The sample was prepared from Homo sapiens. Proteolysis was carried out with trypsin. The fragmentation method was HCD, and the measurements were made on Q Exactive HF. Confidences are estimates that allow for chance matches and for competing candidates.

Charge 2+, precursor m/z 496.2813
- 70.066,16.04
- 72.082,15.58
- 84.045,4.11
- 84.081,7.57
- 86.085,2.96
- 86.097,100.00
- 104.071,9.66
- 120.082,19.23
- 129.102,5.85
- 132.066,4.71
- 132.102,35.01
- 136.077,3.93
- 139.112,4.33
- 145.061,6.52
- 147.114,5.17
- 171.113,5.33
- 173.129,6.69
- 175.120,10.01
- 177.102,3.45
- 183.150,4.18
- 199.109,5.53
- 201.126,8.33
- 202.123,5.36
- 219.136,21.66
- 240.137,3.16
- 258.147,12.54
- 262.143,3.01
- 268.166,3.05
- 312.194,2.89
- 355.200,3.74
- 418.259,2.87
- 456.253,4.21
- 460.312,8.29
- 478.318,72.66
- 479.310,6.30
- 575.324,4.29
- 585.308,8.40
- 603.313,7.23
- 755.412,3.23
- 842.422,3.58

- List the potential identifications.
  TPIGSFLGSL [0.99]

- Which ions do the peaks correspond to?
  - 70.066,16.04 imm P
- 72.082,15.58 none
- 84.045,4.11 none
- 84.081,7.57 none
- 86.085,2.96 none
- 86.097,100.00 imm L/I
- 104.071,9.66 none
- 120.082,19.23 imm F
- 129.102,5.85 none
- 132.066,4.71 none
- 132.102,35.01 y1
- 136.077,3.93 none
- 139.112,4.33 none
- 145.061,6.52 internal GS
- 147.114,5.17 none
- 171.113,5.33 a2
- 173.129,6.69 none
- 175.120,10.01 none
- 177.102,3.45 none
- 183.150,4.18 none
- 199.109,5.53 b2
- 201.126,8.33 y2-H2O
- 202.123,5.36 none
- 219.136,21.66 y2
- 240.137,3.16 none
- 258.147,12.54 y3-H2O
- 262.143,3.01 none
- 268.166,3.05 internal PIG
- 312.194,2.89 b3
- 355.200,3.74 internal PIGS
- 418.259,2.87 none
- 456.253,4.21 b5
- 460.312,8.29 none
- 478.318,72.66 none
- 479.310,6.30 none
- 575.324,4.29 a6
- 585.308,8.40 b6-H2O
- 603.313,7.23 b6
- 755.412,3.23 b8-H2O
- 842.422,3.58 none

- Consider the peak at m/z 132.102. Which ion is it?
  The m/z 132.102 peak is y1, meaning the last residue (L), charge 1+.

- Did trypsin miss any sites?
  None present.

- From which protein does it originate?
  Acetyl-CoA acetyltransferase, mitochondrial (ACAT1, P24752), residues 50 to 59.